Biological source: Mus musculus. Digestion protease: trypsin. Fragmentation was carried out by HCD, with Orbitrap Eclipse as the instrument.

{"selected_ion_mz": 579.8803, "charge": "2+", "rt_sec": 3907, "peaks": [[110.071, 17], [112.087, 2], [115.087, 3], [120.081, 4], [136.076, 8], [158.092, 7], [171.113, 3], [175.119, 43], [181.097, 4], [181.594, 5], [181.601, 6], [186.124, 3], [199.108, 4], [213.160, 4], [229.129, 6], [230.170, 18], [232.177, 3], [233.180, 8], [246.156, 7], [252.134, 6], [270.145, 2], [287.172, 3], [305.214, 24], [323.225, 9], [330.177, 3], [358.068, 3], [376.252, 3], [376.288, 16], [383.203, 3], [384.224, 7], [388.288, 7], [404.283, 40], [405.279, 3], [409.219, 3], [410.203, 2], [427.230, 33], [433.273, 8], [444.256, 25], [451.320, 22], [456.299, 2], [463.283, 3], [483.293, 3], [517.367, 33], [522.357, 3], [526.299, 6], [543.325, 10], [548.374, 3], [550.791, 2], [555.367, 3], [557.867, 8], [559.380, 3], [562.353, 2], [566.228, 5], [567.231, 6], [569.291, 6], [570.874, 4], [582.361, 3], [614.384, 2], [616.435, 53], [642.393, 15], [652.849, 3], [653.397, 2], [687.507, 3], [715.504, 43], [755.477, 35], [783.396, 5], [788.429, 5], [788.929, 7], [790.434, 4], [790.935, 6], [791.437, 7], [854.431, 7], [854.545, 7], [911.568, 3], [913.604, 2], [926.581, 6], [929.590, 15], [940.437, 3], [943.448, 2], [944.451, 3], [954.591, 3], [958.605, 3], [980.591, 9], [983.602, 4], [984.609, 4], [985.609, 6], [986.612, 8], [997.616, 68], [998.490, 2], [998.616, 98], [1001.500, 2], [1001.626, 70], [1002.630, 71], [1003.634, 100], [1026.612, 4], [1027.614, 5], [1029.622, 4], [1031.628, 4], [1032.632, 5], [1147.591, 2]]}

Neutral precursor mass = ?
Neutral mass: 1157.746 Da; formula: (m/z − 1.00728) × 2.

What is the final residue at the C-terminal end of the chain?
Arginine (R)

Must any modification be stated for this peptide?
The answer is yes: a TMTpro tag on the N-terminus.

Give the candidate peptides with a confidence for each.
1. (tmtpro)-VIVVPTAR, 99%

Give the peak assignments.
immonium R-17 (112.087), y1-17 (158.092), y1 (175.119), y2-17 (229.129), y2 (246.156), int PTA-18 (252.134), int PTA (270.145), tag ion (305.214), y3-17 (330.177), a1 (376.288), b1 (404.283), y4-17 (427.230), y4 (444.256), b2 (517.367), y5-17 (526.299), y5 (543.325), precursor-18^2 (570.874), b3 (616.435), y6 (642.393), a4 (687.507), b4 (715.504), y7 (755.477), b6 (913.604)

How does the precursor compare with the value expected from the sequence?
The mass error is +0.3 ppm, as the calculated m/z is 579.8801.